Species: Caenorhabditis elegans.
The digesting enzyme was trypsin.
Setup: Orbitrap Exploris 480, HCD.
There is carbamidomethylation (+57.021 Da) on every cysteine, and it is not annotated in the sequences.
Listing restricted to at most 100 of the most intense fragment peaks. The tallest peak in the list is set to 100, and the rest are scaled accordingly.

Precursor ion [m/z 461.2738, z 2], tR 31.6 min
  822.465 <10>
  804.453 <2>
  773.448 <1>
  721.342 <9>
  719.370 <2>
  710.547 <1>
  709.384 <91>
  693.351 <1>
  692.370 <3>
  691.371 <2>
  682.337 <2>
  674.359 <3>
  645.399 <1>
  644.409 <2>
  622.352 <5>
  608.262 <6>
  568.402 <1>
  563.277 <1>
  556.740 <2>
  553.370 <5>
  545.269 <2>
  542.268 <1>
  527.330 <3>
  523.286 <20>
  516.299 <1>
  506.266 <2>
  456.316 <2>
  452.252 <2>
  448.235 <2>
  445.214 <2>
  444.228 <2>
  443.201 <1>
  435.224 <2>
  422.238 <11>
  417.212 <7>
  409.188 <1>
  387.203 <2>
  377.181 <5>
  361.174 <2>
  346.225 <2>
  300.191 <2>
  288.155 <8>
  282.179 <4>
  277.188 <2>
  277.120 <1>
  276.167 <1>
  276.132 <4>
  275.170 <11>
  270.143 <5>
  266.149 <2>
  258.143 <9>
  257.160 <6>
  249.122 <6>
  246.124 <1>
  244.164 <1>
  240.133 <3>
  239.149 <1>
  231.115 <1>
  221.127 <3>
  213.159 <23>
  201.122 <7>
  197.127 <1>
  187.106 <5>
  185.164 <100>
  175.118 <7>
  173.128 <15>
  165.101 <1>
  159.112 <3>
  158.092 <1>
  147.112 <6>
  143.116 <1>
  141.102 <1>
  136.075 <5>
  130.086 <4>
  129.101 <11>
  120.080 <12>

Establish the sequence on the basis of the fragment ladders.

For precursor m/z 461.2738 and charge 2+: neutral mass 920.533 Da.

The y ions, taken from the C-terminus, build up from water plus a proton (19.018):
y1 147.112: +128.094 = K
y2 275.170: +128.058 = Q
y3 422.238: +147.068 = F
y4 523.286: +101.048 = T
y5 622.352: +99.066 = V
y6 709.384: +87.032 = S
y7 822.465: +113.081 = L/I
From: last y ion; to: whole peptide (MH+); difference: 99.08 = V

b series, N-terminal end first, starting from the mass of a proton (1.007):
b2 213.159: +212.152 = tentatively L/I + V, order unknown
b3 300.191: +87.032 = S

The peptide that matches is VISVTFQK, with a calculated mass of 920.533 Da. The mass differences alone cannot distinguish L from I.

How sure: 0.99
Fragment matches:
y1 147.11
y2 275.17
y3 422.24
y4 523.29
y5 622.35
y6 709.38
y7 822.47
b2 213.16
b3 300.19
y1-H2O 129.10
y1-NH3 130.09
y2-H2O 257.16
y2-NH3 258.14
y6-H2O 691.37
y7-H2O 804.45
b3-H2O 282.18
a2 185.16
int(SV-CO) 159.11
int(IS-CO) 173.13
int(SV) 187.11
int(IS) 201.12
int(TF-CO) 221.13
int(TF) 249.12
int(SVT-H2O) 270.14
int(FQ) 276.13
int(SVT) 288.16
int(TFQ) 377.18
int(SVTF) 435.22
imm. F 120.08